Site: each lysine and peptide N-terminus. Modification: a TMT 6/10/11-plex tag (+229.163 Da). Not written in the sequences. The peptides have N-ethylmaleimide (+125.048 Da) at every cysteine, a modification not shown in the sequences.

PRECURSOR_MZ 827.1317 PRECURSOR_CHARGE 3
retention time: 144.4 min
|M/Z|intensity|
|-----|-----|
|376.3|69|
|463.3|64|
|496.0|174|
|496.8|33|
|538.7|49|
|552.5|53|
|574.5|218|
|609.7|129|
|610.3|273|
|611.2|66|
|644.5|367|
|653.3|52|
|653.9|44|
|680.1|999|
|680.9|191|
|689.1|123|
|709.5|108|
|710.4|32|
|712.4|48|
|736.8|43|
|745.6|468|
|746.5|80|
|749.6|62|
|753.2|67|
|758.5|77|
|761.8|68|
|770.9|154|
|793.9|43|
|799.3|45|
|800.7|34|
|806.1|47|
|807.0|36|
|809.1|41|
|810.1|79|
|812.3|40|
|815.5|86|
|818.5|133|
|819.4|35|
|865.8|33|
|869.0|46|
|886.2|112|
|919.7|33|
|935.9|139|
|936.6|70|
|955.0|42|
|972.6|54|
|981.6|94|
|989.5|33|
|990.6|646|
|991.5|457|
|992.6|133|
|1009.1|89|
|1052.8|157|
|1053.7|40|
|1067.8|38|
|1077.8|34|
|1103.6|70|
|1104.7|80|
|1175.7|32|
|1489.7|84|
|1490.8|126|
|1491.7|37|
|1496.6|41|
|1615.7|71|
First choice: YAICSALAASALPALVM[Oxidation]SK [90%]
Elemental formula: C106[13C]8H189N23[15N]2O31S2 | Explained intensity: 66% | Cleavages seen: 10 of 18 | Measured neutral mass: 2478.373 Da | Order not fixed by the main ion series: Y1-A8, A14-L15
Peak annotations:
mz,ion
680.1,b11-H2O 2+
990.6,y7
745.6,b12 2+
991.5,y7 iso1
644.5,b10-H2O 2+
610.3,y3
574.5,b8 2+
496.0,y7 2+
1052.8,b18 2+
935.9,b16 2+
609.7,b9 2+
689.1,b11 2+
886.2,b15 2+
709.5,y4
1489.7,b12
1103.6,y8
376.3,y1
611.2,y3 iso1
463.3,y2
972.6,y7-H2O
552.5,y8 2+
653.3,b10 2+
793.9,b13 2+
710.4,y4 iso1

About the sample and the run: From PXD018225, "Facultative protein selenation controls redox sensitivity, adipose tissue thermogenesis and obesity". This sample is of Mus musculus origin. Digestion protease: trypsin. Acquisition: CID on LTQ Orbitrap Velos. Fragment tolerance: 0.5 m/z.